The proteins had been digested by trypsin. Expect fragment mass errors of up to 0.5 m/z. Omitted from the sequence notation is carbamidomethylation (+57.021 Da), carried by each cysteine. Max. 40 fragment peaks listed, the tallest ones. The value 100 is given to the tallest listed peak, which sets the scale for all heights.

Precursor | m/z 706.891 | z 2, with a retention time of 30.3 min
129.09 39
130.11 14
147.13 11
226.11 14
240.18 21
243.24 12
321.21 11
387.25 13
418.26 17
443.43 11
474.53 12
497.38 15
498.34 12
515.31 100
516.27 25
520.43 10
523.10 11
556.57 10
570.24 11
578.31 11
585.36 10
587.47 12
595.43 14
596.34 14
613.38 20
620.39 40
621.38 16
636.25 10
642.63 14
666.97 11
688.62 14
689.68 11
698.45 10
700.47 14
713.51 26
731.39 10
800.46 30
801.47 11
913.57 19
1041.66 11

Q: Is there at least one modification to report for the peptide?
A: Nope.

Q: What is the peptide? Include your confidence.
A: GSLNKLSPTPPSSK
Estimated confidence: almost certain, 99%

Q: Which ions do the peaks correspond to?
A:
129.09,y1-H2O
147.13,y1
240.18,b3-H2O
321.21,y3
418.26,y4
497.38,y5-H2O
515.31,y5
516.27,y5 M+1
578.31,y11^2
585.36,a6
595.43,b6-H2O
613.38,b6
700.47,b7
713.51,y7
800.46,y8
801.47,y8 M+1
913.57,y9
1041.66,y10

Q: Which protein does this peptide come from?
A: Nascent polypeptide-associated complex subunit alpha, muscle-specific form (Naca, P70670), residues 740 to 753.